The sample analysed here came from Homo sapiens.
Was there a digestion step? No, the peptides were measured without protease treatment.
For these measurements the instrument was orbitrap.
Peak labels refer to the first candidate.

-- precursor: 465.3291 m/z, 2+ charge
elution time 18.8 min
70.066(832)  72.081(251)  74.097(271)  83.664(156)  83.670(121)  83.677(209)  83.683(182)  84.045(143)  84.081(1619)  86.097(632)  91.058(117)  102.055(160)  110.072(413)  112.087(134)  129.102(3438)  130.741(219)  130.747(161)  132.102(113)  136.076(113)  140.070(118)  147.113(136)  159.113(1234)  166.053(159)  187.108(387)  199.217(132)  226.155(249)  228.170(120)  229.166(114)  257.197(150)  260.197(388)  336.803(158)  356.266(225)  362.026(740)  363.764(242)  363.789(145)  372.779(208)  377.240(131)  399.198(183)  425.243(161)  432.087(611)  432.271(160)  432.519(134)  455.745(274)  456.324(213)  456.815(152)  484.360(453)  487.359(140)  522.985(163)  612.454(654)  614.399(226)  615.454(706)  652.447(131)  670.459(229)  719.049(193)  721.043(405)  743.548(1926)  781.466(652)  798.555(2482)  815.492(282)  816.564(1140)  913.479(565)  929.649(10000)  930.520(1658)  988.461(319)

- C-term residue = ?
  L/I, that is, leucine or isoleucine.

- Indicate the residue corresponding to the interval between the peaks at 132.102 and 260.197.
  The peaks are 128.095 apart, matching lysine (K) with residue mass 128.095.

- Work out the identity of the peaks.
  y1 at 132.102, y2 at 260.197, y4 at 487.359, y5 at 615.454, y6 at 743.548, b2 at 187.108, b6 at 670.459, b7 at 798.555, y6-NH3(2+) at 363.764, b6-H2O at 652.447, a2 at 159.113, parent-H2O(2+) at 456.324, parent-NH3(2+) at 456.815, parent at 929.649, VKK internal at 356.266, VKKK internal at 484.360, V immonium at 72.081, K-NH3 immonium at 84.081, L/I immonium at 86.097

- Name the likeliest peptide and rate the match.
  SVKKKVKL
Confidence: probable, 95%

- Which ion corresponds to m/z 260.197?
  The ion y2 accounts for m/z 260.197: the last 2 residues (KL), charge 1+.

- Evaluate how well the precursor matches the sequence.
  The theoretical value, m/z 465.3289, yields a relative error of +0.3 ppm.